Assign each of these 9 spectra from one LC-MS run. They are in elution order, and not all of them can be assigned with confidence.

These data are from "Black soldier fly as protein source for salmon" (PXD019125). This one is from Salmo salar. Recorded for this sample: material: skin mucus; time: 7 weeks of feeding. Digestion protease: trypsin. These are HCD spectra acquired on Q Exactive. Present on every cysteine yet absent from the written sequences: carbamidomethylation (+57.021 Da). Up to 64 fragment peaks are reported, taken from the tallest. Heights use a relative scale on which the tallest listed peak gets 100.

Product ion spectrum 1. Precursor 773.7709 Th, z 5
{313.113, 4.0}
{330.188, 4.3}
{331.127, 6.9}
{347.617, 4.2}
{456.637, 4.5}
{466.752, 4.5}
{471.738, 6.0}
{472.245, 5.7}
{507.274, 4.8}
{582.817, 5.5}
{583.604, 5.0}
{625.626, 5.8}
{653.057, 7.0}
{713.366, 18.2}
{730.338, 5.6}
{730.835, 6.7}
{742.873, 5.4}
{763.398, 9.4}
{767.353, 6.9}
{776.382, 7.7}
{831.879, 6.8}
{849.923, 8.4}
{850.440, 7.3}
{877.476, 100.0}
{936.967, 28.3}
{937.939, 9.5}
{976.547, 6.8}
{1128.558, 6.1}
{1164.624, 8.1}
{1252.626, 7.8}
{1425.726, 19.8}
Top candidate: SIQKSSSSHVSSSSSGQSSGVSSSSVSSSSTVPSSTTTRK with an M+1 precursor, 75%; alternatively SIQKSSSSHVSSSSSGQ[Deamidated]SSGVSSSSVSSSSTVPSSTTTRK, 10%
Protein's organism: Salmo salar
Fragment ions for the first candidate:
* 471.738 = b9++
* 582.817 = y11++
* 583.604 = b18+++
* 713.366 = y14++
* 730.338 = b15-NH3++
* 730.835 = b15-NH3++ isotope
* 763.398 = y7-NH3+
* 767.353 = b16++
* 849.923 = y17++
* 877.476 = y8+
* 936.967 = y19++
* 937.939 = b20-H2O++
* 976.547 = y9+
* 1128.558 = b11+
* 1164.624 = y11+
* 1425.726 = y14+

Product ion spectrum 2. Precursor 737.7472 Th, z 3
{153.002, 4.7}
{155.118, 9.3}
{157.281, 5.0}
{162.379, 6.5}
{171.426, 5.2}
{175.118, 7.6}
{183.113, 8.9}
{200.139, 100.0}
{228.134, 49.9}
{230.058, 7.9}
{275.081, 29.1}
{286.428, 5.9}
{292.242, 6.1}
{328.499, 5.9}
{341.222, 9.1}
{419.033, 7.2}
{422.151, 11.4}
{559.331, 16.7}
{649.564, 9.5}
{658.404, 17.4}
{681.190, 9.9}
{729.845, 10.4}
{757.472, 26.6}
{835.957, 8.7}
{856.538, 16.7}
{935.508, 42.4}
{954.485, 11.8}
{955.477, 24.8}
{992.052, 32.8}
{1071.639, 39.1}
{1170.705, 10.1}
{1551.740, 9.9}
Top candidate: NIIAQNEEKVSQVVVKQQR with an M+1 precursor, 99%
Explained intensity: 67%
Fragment ions:
* 175.118 = y1+
* 200.139 = a2+
* 228.134 = b2+
* 341.222 = b3+
* 559.331 = y4+
* 658.404 = y5+
* 757.472 = y6+
* 835.957 = y14++
* 856.538 = y7+
* 935.508 = y16++
* 992.052 = y17++
* 1071.639 = y9+
* 1170.705 = y10+

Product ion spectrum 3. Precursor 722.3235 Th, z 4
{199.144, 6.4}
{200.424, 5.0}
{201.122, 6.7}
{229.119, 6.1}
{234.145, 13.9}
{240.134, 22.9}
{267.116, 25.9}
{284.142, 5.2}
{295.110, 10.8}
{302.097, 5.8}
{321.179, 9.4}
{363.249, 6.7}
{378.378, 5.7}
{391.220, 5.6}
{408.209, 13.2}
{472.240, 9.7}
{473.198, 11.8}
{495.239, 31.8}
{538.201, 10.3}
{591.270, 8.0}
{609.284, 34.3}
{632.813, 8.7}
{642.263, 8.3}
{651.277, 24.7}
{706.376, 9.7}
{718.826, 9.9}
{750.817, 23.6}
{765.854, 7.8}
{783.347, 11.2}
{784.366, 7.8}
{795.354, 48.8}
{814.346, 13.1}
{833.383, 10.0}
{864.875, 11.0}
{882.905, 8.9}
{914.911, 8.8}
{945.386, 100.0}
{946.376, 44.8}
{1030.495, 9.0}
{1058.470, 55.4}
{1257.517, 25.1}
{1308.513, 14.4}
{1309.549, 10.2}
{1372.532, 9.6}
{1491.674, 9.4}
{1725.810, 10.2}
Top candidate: MYLHNDGNLVVEKDGEEM[Oxidation]WNSSSSK with an M+1 precursor, 99%
Explained intensity: 63%
Protein's organism: Salmo salar
Fragment ions:
* 199.144 = internal VV
* 201.122 = internal VE-CO
* 229.119 = internal VE
* 234.145 = y2+
* 267.116 = a2+
* 295.110 = b2+
* 302.097 = internal DGE
* 321.179 = y3+
* 408.209 = y4+
* 472.240 = internal VEKD
* 473.198 = b8++
* 495.239 = y5+
* 591.270 = y6-H2O+
* 609.284 = y6+
* 642.263 = b5-NH3+
* 750.817 = y13++
* 795.354 = y7+
* 864.875 = y15++
* 945.386 = b8+
* 1058.470 = b9+
* 1257.517 = y11+
* 1372.532 = y12+

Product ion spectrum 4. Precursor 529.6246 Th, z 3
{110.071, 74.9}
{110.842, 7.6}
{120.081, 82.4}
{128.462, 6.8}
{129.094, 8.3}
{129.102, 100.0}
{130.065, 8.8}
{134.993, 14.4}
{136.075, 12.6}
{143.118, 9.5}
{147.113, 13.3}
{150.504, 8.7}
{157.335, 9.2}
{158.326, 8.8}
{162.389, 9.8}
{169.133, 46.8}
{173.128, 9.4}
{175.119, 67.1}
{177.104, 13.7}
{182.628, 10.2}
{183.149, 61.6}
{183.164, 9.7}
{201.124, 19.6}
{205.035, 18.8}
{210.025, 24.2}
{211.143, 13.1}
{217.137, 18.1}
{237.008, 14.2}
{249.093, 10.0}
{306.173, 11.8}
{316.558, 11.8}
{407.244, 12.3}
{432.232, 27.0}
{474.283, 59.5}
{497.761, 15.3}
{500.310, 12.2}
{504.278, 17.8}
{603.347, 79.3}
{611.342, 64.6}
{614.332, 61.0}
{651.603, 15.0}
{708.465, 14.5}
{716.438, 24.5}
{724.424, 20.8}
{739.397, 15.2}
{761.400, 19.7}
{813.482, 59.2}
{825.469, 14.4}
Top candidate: IRTDAGFTLHWIR with an M+1 precursor, 99%
Explained intensity: 38%
Fragment ions:
* 110.071 = H immonium
* 120.081 = F immonium
* 175.119 = y1+
* 306.173 = y4++
* 474.283 = y3+
* 611.342 = y4+
* 614.332 = b6+
* 724.424 = y5+
* 761.400 = b7+
* 825.469 = y6+

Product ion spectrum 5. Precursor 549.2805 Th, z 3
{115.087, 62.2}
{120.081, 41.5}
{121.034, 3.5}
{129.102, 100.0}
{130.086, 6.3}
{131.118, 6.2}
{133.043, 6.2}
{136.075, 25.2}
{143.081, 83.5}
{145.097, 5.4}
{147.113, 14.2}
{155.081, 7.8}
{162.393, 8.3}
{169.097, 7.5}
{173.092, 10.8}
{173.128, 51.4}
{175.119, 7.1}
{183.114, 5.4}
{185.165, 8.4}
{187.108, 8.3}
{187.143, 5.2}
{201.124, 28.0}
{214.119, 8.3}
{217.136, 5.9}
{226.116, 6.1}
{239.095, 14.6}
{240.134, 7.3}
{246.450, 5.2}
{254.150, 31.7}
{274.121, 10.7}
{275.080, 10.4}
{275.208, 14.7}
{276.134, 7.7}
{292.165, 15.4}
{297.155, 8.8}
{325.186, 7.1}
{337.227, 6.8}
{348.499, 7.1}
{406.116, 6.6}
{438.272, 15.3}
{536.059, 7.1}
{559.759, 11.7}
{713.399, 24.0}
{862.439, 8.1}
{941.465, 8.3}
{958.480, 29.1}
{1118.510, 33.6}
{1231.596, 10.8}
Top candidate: AAATVLCNMFQYKK with an M+1 precursor, 99%
Explained intensity: 79%
Fragment ions:
* 115.087 = a2+
* 120.081 = F immonium
* 129.102 = y1-H2O+
* 130.086 = y1-NH3+
* 133.043 = C(cam) immonium
* 136.075 = Y immonium
* 143.081 = b2+
* 145.097 = internal AT-CO
* 147.113 = y1+
* 155.081 = internal AT-H2O
* 173.092 = internal AT
* 173.128 = internal TV-CO
* 183.114 = internal TV-H2O
* 201.124 = internal TV
* 214.119 = b3+
* 274.121 = internal LC
* 275.080 = internal CN
* 275.208 = y2+
* 276.134 = internal FQ
* 292.165 = internal YK
* 297.155 = b4-H2O+
* 438.272 = y3+
* 559.759 = y8++
* 713.399 = y5+
* 958.480 = y7+
* 1118.510 = y8+
* 1231.596 = y9+

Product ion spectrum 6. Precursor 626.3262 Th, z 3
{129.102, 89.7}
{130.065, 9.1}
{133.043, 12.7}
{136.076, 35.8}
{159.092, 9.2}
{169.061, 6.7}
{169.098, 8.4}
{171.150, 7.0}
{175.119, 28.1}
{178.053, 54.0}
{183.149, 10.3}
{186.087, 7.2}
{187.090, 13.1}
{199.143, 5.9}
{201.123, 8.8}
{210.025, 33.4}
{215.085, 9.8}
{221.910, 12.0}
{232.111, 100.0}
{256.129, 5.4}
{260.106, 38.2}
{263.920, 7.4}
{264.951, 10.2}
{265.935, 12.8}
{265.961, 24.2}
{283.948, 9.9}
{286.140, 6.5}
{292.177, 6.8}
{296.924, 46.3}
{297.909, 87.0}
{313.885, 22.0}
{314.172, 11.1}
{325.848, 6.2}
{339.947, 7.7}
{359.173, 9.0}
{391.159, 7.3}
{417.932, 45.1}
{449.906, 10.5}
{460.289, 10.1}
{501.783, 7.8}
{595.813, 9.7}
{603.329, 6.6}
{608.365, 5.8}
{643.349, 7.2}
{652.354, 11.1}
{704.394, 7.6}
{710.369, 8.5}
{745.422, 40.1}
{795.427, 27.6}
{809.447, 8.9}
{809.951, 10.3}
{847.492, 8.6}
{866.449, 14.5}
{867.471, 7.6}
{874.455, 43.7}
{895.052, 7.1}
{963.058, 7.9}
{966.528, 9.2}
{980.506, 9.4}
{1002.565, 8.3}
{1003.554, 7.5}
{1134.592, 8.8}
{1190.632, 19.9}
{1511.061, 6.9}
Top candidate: CVVVDLGMKEGVESVVR with an M+1 precursor, 99%
Explained intensity: 31%
Protein's organism: Salmo salar
Fragment ions:
* 133.043 = a1+
* 175.119 = y1+
* 232.111 = a2+
* 260.106 = b2+
* 286.140 = internal DLG
* 314.172 = internal VVD
* 359.173 = b3+
* 460.289 = y4+
* 501.783 = y9++
* 595.813 = y11++
* 643.349 = y12-H2O++
* 652.354 = y12++
* 745.422 = y7+
* 874.455 = y8+
* 1002.565 = y9+
* 1190.632 = y11+

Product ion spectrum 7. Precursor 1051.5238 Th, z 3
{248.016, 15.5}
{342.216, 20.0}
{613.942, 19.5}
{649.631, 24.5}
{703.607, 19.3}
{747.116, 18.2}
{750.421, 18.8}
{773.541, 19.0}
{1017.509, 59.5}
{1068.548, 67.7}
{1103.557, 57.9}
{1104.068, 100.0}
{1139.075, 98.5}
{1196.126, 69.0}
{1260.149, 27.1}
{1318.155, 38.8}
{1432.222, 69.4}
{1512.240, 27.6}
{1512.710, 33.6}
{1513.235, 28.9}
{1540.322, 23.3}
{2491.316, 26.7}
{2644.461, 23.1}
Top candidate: KCTQDELAASAFLTVRLDDSMGGSPVQVR with an M+1 precursor, 60%
Fragment ions:
* 1017.509 = y10+
* 1103.557 = y21++
* 1139.075 = y22++
* 1260.149 = y24++
* 1432.222 = y27++
* 1512.240 = y28++

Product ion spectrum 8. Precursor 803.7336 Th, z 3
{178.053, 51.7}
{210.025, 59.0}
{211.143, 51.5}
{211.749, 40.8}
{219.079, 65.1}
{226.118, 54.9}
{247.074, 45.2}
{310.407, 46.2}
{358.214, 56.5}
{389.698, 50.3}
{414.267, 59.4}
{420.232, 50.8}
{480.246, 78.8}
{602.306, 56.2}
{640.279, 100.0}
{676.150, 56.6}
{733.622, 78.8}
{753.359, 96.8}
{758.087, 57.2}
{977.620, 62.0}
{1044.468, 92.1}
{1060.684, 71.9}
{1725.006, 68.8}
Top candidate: DMINKFPLFASVYQICFEGK with an M+2 precursor, 90%
Explained intensity: 41%
Protein's organism: Salmo salar
Fragment ions:
* 219.079 = a2+
* 247.074 = b2+
* 358.214 = internal FPL
* 480.246 = y4+
* 602.306 = b5+
* 640.279 = y5+
* 753.359 = y6+
* 1044.468 = y8+

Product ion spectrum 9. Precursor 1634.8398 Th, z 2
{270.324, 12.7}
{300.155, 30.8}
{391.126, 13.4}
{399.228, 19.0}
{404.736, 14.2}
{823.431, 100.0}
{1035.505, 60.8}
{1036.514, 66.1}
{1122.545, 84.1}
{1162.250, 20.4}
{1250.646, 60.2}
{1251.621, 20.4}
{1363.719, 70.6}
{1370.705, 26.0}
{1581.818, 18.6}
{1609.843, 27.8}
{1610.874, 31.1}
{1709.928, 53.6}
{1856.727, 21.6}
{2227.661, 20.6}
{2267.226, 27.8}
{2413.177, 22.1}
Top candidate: AVEVEPSAAFLNTNDVFVLKSPDAMFLWR with an M+2 precursor, 70%; alternatively AVEVEPSAAFLNTN[Deamidated]DVFVLKSPDAMFLWR with an M+1 precursor, 10%; alternatively AVEVEPSAAFLN[Deamidated]TNDVFVLKSPDAMFLWR with an M+1 precursor, 10%
Protein's organism: Salmo salar
Fragment ions for the first candidate:
* 300.155 = b3+
* 399.228 = b4+
* 823.431 = y6+
* 1035.505 = y8+
* 1036.514 = y8+ isotope
* 1122.545 = y9+
* 1250.646 = y10+
* 1363.719 = y11+
* 1609.843 = y13+